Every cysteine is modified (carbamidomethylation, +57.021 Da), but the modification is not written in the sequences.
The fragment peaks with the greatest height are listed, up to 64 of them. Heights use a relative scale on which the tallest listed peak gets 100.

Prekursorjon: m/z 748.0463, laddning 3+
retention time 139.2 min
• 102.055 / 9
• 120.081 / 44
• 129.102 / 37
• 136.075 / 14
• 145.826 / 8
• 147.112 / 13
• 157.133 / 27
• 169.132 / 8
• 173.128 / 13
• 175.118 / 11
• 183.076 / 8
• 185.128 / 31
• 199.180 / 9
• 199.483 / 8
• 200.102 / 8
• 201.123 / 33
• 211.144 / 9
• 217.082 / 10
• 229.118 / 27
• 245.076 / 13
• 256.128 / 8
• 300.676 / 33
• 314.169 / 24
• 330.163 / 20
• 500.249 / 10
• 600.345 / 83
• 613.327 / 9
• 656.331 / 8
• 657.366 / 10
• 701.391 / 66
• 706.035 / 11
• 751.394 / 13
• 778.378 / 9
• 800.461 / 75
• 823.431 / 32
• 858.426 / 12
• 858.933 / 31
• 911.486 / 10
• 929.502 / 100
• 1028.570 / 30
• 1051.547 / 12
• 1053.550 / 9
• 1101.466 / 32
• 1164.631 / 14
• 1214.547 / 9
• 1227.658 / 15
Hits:
1. ALEWIEDDELVEVTPQSIR	almost certain
Theoretical neutral mass: 2241.1165 Da
Mass error: +0.3 ppm
Share of listed intensity explained: 66%
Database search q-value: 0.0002
From protein: Large ribosomal subunit assembly factor BipA (typA, B9L646)
Residues: 565-583
Order taken from the database: A1-L2, E6-E9, P15-I18
Annotated peaks: y1 (175.12) | y5 (600.35) | y5²⁺ (300.68) | y6 (701.39) | y7 (800.46) | y8 (929.50) | y9 (1028.57) | b2 (185.13) | b3 (314.17) | b4 (500.25) | b5 (613.33) | b9 (1101.47) | b10 (1214.55) | y8-H2O (911.49) | a2 (157.13) | internal VT-CO (173.13) | internal VT (201.12) | internal ED-CO (217.08) | internal VE (229.12) | internal ED (245.08) | internal EVT (330.16) | imm(E) (102.06)

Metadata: Organism of origin: Nautilia sp. PV-1. The study examines how hydrostatic pressure affects protein expression in a piezophilic, thermophilic, chemolithoautotrophic deep-sea vent bacterium. Cells were grown in a high-pressure continuous culture at high pressure (20 MPa) and low pressure, and in low-pressure batch culture, and compared by label-free spectral-counting proteomics with two biological and two technical replicates. Conditions of this sample: strain: PV-1; material: cells; genome: NZ_CP026530. Enzymatic digestion was performed using trypsin. Instrument for these spectra: Q Exactive HF.